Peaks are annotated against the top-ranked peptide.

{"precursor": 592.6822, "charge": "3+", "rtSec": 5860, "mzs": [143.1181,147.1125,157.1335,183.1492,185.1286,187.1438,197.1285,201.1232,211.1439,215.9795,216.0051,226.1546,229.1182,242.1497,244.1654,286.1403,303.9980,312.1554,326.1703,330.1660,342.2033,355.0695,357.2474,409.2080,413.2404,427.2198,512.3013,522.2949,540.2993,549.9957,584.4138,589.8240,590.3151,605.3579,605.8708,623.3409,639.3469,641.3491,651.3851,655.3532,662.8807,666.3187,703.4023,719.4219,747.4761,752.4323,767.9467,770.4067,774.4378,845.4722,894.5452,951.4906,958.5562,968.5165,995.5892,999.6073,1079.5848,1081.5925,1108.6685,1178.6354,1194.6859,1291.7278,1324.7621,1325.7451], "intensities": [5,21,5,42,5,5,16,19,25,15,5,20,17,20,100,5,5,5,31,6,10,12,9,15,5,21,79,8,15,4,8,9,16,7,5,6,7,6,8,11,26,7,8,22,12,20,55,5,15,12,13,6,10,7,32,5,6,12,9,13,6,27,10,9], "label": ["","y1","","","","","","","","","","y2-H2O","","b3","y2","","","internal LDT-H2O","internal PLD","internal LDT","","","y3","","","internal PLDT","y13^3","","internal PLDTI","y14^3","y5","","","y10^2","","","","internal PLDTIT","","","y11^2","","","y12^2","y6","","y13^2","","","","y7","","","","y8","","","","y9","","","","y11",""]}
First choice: GALPLDTITFYKVIPK (0.99)
Modified residues: none; Theoretical neutral mass: 1775.0233 Da; Error: +0.8 ppm; Share of listed intensity explained: 54%; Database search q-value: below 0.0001

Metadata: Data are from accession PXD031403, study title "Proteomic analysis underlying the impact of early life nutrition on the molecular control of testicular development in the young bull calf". The sample comes from Bos taurus. Recorded for this sample: material: testes parenchyma. The proteins were cleaved with trypsin. The fragmentation method was HCD, and the measurements were made on Q Exactive.